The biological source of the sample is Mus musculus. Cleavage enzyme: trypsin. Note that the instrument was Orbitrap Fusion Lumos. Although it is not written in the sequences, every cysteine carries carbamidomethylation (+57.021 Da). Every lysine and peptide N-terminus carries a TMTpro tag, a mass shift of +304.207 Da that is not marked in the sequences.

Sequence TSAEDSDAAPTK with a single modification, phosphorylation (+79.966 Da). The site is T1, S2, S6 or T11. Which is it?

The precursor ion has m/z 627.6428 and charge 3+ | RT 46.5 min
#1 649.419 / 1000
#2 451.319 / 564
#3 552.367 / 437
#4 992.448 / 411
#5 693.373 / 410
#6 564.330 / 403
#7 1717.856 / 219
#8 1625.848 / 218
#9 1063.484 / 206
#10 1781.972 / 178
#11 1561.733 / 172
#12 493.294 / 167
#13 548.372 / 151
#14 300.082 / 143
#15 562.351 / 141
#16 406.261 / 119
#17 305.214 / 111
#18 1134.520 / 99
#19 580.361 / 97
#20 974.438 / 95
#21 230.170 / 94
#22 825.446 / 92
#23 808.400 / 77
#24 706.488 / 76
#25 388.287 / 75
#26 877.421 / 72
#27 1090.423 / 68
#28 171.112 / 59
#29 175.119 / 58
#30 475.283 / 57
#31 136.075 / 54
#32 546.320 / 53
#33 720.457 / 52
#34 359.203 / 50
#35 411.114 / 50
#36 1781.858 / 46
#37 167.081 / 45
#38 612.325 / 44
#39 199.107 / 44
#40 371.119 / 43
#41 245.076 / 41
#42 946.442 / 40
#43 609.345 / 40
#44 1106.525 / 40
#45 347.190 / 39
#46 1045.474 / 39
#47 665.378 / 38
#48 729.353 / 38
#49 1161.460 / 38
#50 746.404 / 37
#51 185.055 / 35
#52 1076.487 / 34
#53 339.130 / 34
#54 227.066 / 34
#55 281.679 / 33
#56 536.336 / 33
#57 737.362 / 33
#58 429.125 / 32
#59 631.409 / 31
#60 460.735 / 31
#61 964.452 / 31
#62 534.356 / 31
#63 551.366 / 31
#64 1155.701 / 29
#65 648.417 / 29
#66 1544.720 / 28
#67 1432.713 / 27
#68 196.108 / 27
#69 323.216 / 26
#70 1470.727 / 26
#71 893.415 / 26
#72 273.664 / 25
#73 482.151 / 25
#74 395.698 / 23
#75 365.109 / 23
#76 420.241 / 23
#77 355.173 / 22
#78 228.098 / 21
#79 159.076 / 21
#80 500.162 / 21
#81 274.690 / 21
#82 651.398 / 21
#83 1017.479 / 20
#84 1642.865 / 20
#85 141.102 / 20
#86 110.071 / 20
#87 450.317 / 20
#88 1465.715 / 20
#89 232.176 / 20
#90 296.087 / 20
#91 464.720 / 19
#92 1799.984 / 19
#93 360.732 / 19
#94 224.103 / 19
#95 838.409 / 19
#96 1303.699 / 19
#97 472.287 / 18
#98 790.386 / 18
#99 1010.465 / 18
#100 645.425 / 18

Ion evidence (b2+ at 493.294, b3+ at 564.330 and b4+ at 693.373) fits S6, not S2. There is a fit between b2+ at 493.294, b3+ at 564.330 and b4+ at 693.373 and S6, and none between b2+ at 493.294, b3+ at 564.330 and b4+ at 693.373 and T1. The ions y2+ at 552.367, y3+ at 649.419 and b7+ at 1090.423 fit S6 and not T11. The peptide is TSAEDS[Phospho]DAAPTK; the site is S6.

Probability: 99%
Fragment assignments:
649.419,y3+
451.319,y1+
552.367,y2+
992.448,b7-H3PO4+
693.373,b4+
564.330,b3+
1063.484,b8-H3PO4+
493.294,b2+
406.261,b1+
305.214,cleaved tag
1134.520,b9-H3PO4+
808.400,b5+
877.421,b6-H3PO4+
1090.423,b7+
171.112,internal PT-CO
475.283,b2-H2O+
546.320,b3-H2O+
720.457,y4+
199.107,internal PT
245.076,internal ED
665.378,a4+
1161.460,b8+
227.066,internal ED-H2O
536.336,a3+
631.409,y3-H2O+
534.356,y2-H2O+
159.076,internal SA
360.732,y4++
790.386,b5-H2O+